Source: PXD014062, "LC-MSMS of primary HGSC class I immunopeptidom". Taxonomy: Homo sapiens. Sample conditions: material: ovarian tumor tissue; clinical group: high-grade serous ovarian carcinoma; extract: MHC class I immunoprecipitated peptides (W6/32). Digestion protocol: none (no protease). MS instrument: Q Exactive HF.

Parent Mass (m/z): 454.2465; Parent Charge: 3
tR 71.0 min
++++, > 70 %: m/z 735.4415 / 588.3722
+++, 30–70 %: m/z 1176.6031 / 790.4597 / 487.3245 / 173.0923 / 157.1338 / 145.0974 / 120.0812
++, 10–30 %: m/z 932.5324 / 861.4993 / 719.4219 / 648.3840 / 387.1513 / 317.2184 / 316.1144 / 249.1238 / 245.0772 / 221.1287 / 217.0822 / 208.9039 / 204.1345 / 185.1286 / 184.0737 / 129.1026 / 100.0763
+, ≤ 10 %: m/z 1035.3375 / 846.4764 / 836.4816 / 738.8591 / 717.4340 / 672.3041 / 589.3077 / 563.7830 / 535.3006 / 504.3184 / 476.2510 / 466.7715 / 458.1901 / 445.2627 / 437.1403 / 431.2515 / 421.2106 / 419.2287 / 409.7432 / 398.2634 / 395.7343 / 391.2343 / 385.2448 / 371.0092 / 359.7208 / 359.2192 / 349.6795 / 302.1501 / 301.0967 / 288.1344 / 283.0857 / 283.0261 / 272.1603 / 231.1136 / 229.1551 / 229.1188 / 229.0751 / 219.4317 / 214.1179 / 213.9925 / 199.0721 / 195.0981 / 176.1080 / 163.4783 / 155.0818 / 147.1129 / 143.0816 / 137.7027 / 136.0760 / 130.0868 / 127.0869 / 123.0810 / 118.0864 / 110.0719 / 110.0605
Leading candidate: ALDEAAAALTRMK, probability 99%
Calculated mass: 1359.7180 Da
Error: -0.3 ppm
Matched intensity: 32%
Backbone bonds with an ion: 8 of 12
Protein: Ankyrin repeat and KH domain-containing protein 1 (ANKHD1, Q8IWZ3)
Taxon: Homo sapiens
Stretches of unproven order: A1-L2, D3-E4, T10-M12
Assignments: 147.1129 -> y1, 535.3006 -> y4, 648.3840 -> y5, 719.4219 -> y6, 790.4597 -> y7, 395.7343 -> y7 2+, 861.4993 -> y8, 431.2515 -> y8 2+, 932.5324 -> y9, 466.7715 -> y9 2+, 1176.6031 -> y11, 185.1286 -> b2, 129.1026 -> y1-H2O, 130.0868 -> y1-NH3, 157.1338 -> a2, 272.1603 -> a3, 214.1179 -> int AAA, 316.1144 -> int DEA, 387.1513 -> int DEAA